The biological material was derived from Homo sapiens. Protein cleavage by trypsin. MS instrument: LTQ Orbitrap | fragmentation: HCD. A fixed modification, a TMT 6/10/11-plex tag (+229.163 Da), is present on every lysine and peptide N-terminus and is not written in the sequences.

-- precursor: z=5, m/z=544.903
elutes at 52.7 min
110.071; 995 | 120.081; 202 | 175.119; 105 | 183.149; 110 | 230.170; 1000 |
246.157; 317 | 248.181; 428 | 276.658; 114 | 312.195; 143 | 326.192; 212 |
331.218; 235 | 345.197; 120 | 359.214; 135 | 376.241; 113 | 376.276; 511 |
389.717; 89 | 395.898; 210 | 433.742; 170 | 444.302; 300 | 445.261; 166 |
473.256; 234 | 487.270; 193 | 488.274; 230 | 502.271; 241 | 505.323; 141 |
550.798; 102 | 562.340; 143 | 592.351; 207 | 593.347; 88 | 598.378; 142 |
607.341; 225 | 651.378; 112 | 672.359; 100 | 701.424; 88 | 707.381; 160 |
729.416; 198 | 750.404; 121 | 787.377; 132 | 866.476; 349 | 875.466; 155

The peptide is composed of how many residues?
Peptide length = 18 residues.

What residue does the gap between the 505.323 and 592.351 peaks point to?
Gap of 87.028 observed, consistent with residue mass 87.032 for serine (S).

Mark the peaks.
* 376.276 = y(1) +K
* 505.323 = y(2) +E
* 592.351 = y(3) +S
* 707.381 = y(4) +D
* 875.466 = y(6) +PA
* 331.218 = b(1) +T
* 444.302 = b(2) +L
* 598.378 = b(4) +PG
* 729.416 = b(5) +M
* 866.476 = b(6) +H
* 433.742 = b(6)^2+
* 502.271 = b(7)^2+ +H
* 550.798 = b(8)^2+ +P
* 607.341 = b(9)^2+ +I
* 701.424 = a(5)
* 110.071 = imm(H)
* 230.170 = cleaved tag

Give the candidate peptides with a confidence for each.
- TLPGMHHPIQM(+15.99)KPADSEK [99%]

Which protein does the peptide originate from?
CUGBP Elav-like family member 2 (CELF2, O95319), residues 108 to 125.

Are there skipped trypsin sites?
None present.

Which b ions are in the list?
b1, b2, b4, b5, b6, b7, b8 and b9.